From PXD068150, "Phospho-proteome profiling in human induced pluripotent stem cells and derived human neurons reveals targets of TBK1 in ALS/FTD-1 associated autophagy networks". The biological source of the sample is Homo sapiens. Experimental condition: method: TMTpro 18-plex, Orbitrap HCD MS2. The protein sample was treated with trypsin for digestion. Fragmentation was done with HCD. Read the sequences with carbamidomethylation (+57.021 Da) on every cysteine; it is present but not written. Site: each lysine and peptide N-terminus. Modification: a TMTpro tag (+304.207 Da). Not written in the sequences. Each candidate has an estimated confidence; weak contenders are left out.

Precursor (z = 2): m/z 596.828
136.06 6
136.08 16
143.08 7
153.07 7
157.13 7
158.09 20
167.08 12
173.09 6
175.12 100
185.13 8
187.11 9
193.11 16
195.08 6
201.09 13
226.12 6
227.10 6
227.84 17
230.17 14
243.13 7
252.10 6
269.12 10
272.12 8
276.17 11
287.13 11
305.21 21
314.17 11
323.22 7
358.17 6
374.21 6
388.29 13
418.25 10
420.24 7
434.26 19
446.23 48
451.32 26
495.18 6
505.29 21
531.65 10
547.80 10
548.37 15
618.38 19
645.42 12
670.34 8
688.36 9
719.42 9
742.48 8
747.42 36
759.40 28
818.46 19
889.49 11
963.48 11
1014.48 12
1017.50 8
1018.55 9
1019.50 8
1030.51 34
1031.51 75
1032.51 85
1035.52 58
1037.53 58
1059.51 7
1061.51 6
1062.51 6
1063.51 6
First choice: EALEAAER (very strong)
Mods: only the fixed ones | Molecular formula: C44[13C]7H86N12[15N]2O18 | Monoisotopic mass: 1191.6420 Da | Explained intensity: 36% | Source protein: Homer protein homolog 3 (HOMER3, Q9NSC5) | Protein positions: 283-290 | Organism: Homo sapiens | Neutral mass: 1191.641 Da
Fragment ions:
y1-NH3 158.09
y1 175.12
int. EAA 272.12
y2-NH3 287.13
cleaved tag 305.21
int. ALE 314.17
y3-NH3 358.17
b1 434.26
y4 446.23
b2 505.29
b3 618.38
y6 688.36
a4 719.42
b4 747.42
y7 759.40
b5 818.46
b6 889.49